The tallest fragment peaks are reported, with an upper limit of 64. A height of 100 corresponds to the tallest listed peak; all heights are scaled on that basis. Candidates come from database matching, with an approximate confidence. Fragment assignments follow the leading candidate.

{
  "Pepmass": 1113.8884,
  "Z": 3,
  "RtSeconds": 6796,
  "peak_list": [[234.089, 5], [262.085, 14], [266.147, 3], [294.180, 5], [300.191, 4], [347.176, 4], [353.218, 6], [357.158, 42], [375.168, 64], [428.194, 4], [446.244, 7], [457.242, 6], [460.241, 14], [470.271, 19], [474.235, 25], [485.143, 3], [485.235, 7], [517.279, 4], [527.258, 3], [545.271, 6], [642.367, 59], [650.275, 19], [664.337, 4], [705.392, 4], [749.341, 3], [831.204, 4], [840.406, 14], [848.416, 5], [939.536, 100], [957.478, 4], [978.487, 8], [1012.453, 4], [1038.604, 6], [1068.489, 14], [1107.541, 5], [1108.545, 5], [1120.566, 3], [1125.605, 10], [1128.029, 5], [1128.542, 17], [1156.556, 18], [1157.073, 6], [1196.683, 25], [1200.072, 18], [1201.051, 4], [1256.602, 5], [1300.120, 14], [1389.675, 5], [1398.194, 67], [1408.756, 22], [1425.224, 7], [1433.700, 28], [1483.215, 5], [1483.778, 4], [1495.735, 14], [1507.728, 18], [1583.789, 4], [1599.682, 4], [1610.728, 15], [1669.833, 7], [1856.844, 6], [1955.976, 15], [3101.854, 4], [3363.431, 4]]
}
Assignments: y6+ (642.367), y9+ +PSL (939.536), y9++ (470.271), y10+ +V (1038.604), y12+ +AS (1196.683), y14+ +PD (1408.756), y17+ +SSS (1669.833), y21+ (1955.976), y21++ (978.487), y24++ +PSD (1128.029), y25++ +G (1156.556), y26++ +S (1200.072), y27++ +L (1256.602), y28++ +S (1300.120), y30++ +PV (1398.194), y31++ +A (1433.700), b2+ +C(+71.04)S (262.085), b3+ +L (375.168), b4+ +V (474.235), b5+ +A (545.271), y30-NH3++ (1389.675), b3-H2O+ (357.158), b5-H2O+ (527.258), a2+ (234.089), a3+ (347.176), a4+ (446.244), a5+ (517.279), internal-SLV (300.191)
Best match: C(+71.04)SLVAPVSLSGPSDGSAASSSPDASVPSLPGANKR (uncertain, 40%)
Observed mass: 3338.643 Da

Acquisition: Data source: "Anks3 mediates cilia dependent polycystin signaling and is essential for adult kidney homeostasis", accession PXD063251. The origin of the sample is Mus musculus. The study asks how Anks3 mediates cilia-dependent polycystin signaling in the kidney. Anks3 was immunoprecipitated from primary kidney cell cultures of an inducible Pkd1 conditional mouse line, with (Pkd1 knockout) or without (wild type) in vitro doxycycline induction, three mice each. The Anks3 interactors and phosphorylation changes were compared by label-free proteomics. Conditions of this sample: strain: Pkd1 flox/flox; Pax8rtTA; TetOCre; material: primary kidney cell culture; extract: anti-Anks3 immunoprecipitate, 75 kDa gel band. Proteins were cut into peptides with trypsin. Spectrometer: Q Exactive Plus.